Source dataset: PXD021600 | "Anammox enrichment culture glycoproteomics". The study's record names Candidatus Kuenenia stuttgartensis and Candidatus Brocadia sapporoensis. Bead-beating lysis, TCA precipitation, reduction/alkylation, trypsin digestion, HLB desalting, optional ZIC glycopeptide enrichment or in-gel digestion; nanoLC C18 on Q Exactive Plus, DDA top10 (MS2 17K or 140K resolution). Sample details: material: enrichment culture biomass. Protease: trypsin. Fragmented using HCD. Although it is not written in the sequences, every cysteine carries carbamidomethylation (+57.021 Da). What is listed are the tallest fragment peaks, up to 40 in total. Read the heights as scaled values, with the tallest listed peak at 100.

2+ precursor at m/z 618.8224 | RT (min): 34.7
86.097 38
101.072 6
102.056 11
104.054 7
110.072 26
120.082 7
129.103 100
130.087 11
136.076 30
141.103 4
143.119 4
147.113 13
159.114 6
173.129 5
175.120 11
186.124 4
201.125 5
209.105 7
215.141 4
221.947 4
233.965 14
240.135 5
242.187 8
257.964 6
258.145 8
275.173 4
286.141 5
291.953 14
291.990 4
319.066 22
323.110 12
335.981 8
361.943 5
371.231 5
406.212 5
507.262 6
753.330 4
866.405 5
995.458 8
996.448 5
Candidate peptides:
1. LKELMDTMQK: 99%
Modifications: none; Chemical formula: C52H93N13O17S2; Source protein: Alanine--tRNA ligase (alaS, Q1PYI8); Location: 373-382; Precursor neutral mass: 1235.630 Da
Fragment annotation: 86.097: L/I immonium, 101.072: Q immonium, 102.056: E immonium, 104.054: M immonium, 129.103: y1-H2O, 130.087: y1-NH3, 147.113: y1, 242.187: b2, 258.145: y2-NH3, 275.173: y2, 371.231: b3, 406.212: y3, 507.262: y4, 753.330: y6, 995.458: y8